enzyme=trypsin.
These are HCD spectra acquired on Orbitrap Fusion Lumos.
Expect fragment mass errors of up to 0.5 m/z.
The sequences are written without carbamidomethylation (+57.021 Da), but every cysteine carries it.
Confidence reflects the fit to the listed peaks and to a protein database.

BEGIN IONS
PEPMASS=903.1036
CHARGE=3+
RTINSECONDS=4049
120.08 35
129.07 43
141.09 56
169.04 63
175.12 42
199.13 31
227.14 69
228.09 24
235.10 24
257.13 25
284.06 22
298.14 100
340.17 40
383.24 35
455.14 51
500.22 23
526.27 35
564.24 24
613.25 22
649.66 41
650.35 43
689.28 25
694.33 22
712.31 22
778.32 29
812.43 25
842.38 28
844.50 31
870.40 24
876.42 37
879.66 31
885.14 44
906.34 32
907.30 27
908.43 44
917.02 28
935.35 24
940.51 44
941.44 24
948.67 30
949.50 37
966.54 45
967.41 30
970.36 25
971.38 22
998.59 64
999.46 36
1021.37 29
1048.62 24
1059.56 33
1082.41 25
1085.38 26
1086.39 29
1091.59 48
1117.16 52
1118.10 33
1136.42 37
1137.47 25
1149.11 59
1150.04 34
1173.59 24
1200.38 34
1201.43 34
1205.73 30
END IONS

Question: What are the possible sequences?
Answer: APEIDSVVQQQQALDDKYDELM[+15.9949]R
Match confidence: 99%

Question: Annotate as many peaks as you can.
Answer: [(175.12, "y(1) +R"), (564.24, "y(4) +ELM[+15.9949]"), (842.38, "y(6) +YD"), (970.36, "y(7) +K"), (1085.38, "y(8) +D"), (1200.38, "y(9) +D"), (885.14, "y(14)++"), (998.59, "y(16)++ +VQ"), (1091.59, "y(18)++ +SV"), (1149.11, "y(19)++ +D"), (1205.73, "y(20)++ +I"), (879.66, "y(22)+++ +PE"), (169.04, "b(2) +AP"), (298.14, "b(3) +E"), (526.27, "b(5) +ID"), (613.25, "b(6) +S"), (712.31, "b(7) +V"), (694.33, "b(7)-H2O"), (141.09, "a(2)")]

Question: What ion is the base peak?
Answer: m/z 298.14 is b(3): the first 3 residues (APE), charge 1+.

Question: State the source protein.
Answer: Spectrin alpha chain (A0A913XIN2), residues 1039 to 1061.

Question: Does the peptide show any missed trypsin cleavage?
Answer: The enzyme failed to cut after K17, giving a count of 1.

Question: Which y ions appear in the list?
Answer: y1, y4, y6, y7, y8, y9, y14, y16, y18, y19, y20 and y22.